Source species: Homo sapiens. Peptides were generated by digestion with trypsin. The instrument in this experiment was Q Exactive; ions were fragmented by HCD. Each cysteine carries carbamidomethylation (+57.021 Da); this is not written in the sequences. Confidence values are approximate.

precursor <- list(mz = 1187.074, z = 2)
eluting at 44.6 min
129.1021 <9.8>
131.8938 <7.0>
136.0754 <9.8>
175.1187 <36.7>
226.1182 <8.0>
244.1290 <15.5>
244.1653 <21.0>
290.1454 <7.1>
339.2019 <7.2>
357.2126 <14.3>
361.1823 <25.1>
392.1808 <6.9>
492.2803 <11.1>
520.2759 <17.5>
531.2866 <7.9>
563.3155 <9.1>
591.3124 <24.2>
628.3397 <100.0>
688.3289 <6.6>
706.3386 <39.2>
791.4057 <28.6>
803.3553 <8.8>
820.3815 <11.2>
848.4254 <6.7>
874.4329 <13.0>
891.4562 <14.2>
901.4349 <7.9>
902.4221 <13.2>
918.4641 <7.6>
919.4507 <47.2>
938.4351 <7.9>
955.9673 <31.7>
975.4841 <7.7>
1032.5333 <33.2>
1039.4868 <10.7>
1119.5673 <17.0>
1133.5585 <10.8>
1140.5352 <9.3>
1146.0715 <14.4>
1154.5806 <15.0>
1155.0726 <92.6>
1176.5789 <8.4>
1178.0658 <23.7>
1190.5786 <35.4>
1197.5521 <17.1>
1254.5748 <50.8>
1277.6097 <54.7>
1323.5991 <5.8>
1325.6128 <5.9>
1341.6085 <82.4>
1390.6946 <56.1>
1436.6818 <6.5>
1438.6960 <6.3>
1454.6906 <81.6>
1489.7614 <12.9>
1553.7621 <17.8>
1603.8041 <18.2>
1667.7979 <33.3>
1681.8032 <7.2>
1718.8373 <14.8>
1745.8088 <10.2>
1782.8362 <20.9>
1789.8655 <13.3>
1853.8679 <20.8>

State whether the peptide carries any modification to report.
Yes, the peptide is modified: deamidation on N6 and oxidation on M15.

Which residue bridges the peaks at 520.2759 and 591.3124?
Delta = 71.0365; match: alanine (A) (residue mass 71.0371).

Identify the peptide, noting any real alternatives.
1) KDLYAN(+0.98)NVLSGGTTM(+15.99)YPGIADR	secure, 98%

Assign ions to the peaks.
Imm-Y: 136.0754
y1+: 175.1187
b2-H2O+: 226.1182
b2+: 244.1290
y2+: 290.1454
b3-H2O+: 339.2019
b3+: 357.2126
y3+: 361.1823
int(DLY): 392.1808
a4+: 492.2803
b4+: 520.2759
y5+: 531.2866
a5+: 563.3155
b5+: 591.3124
y6+: 628.3397
b6-H2O+: 688.3289
b6+: 706.3386
y7+: 791.4057
b7-NH3+: 803.3553
b7+: 820.3815
a8+: 891.4562
b8-H2O+: 901.4349
b8-NH3+: 902.4221
b8+: 919.4507
y8+: 938.4351
y9-CH4SO+: 975.4841
b9+: 1032.5333
y9+: 1039.4868
b10+: 1119.5673
y11-CH4SO+: 1133.5585
y10+: 1140.5352
parent-CH4SO++: 1155.0726
b11+: 1176.5789
parent-H2O++: 1178.0658
y12-CH4SO+: 1190.5786
y11+: 1197.5521
y12+: 1254.5748
y13-CH4SO+: 1277.6097
y13-H2O+: 1323.5991
y13+: 1341.6085
y14-CH4SO+: 1390.6946
y14-H2O+: 1436.6818
y14+: 1454.6906
y15-CH4SO+: 1489.7614
y15+: 1553.7621
y16-CH4SO+: 1603.8041
y16+: 1667.7979
b16-CH4SO+: 1681.8032
y17-CH4SO+: 1718.8373
b16+: 1745.8088
y17+: 1782.8362
y18-CH4SO+: 1789.8655
y18+: 1853.8679

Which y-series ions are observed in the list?
y1, y2, y3, y5, y6, y7, y8, y9, y10, y11, y12, y13, y14, y15, y16, y17 and y18.

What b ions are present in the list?
b2, b3, b4, b5, b6, b7, b8, b9, b10, b11 and b16.

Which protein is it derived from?
Actin, aortic smooth muscle (ACTA2, P62736), residues 293 to 314; it is shared, with other genes numbering 2.

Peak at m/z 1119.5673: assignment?
At m/z 1119.5673: b10+, corresponding to the first 10 residues (KDLYANNVLS), charge 1+.